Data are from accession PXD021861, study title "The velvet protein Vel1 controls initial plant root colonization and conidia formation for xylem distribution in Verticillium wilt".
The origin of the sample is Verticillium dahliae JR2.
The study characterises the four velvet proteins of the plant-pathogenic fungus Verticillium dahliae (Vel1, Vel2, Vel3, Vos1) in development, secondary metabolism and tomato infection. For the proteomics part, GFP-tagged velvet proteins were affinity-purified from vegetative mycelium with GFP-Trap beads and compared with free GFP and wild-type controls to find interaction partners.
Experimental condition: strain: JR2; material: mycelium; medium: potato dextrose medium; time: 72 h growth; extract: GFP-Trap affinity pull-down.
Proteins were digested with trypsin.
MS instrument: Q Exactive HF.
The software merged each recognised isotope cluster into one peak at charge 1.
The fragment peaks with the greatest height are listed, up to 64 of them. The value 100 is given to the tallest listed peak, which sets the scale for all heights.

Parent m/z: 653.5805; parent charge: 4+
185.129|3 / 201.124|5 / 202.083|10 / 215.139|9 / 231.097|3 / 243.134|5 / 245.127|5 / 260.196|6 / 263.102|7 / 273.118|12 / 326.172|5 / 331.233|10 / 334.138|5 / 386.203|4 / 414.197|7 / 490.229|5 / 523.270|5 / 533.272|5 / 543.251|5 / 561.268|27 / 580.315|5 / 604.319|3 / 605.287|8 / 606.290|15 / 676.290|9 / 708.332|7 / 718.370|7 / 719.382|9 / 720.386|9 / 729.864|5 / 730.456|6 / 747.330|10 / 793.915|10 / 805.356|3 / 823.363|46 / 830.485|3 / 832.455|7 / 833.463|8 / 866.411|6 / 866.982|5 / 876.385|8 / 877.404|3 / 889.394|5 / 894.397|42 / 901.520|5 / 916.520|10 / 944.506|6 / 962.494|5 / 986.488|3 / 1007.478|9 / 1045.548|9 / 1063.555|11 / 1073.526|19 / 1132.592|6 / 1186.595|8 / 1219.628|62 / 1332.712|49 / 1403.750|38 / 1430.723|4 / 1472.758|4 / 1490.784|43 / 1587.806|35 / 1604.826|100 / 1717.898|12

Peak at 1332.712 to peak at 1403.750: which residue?
For a gap of 71.038, the match is alanine (A), with residue mass 71.037.

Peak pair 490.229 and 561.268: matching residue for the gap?
Taking the difference yields 71.039, in agreement with alanine (A), residue mass 71.037.

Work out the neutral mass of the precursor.
The m/z less the proton mass (1.00728), all multiplied by 4, is 2610.293 Da.

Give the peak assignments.
y15 (1604.826), y11 (1219.628), y12 (1332.712), b8 (823.363), y14 (1490.784), b9 (894.397), y13 (1403.750), y15-NH3 (1587.806), b6 (561.268), y16 (1717.898), int NSA (273.118), y15-H2O++ (793.915), y8 (916.520), y3 (331.233), int NS (202.083), b10 (1007.478), y9 (1045.548), b9-H2O (876.385), b7 (708.332), int DAIN (414.197), int FD (263.102), y10 (1132.592), y2 (260.196), y6 (730.456), a6 (533.272), int AFD (334.138), int LS (201.124), b5 (490.229), b2 (245.127), b6-H2O (543.251), int AINS (386.203), y14-H2O (1472.758), int AI (185.129), b8-H2O (805.356)

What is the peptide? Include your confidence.
FPSSAAFDAINSALSSEADRKDAIK (prob. 98%)

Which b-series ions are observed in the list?
b2, b5, b6, b7, b8, b9 and b10.

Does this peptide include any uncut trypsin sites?
Cleavage did not occur after R20 and K21; the total is 2.